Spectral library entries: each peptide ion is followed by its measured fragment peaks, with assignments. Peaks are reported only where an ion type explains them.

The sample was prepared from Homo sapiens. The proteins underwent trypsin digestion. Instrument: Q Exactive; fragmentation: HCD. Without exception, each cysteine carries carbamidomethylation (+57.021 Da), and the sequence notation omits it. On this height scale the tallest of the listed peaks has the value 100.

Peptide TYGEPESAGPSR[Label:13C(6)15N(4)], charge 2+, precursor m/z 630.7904
101.071 / 9 int AG-CO, 102.055 / 9 immonium E, 129.065 / 3 int AG
136.075 / 14 immonium Y, 155.081 / 3 int GP, 159.077 / 3 int SA
185.092 / 4 int PS, 185.127 / 6 y1, 187.071 / 5 int GE
193.097 / 4 int YG-CO, 199.107 / 4 int EP-CO, 216.097 / 3 int SAG
221.091 / 4 int YG, 227.102 / 7 int EP, 237.123 / 100 a2
265.118 / 24 b2, 304.128 / 3 b3-H2O, 322.139 / 19 b3
405.701 / 10 y8++, 423.185 / 4 a4, 426.233 / 8 y4
451.179 / 3 b4, 497.269 / 5 y5, 584.301 / 16 y6
713.343 / 4 y7, 792.377 / 5 y8-H2O, 810.395 / 73 y8
939.438 / 4 y9, 996.459 / 37 y10
ID confidence: 0.99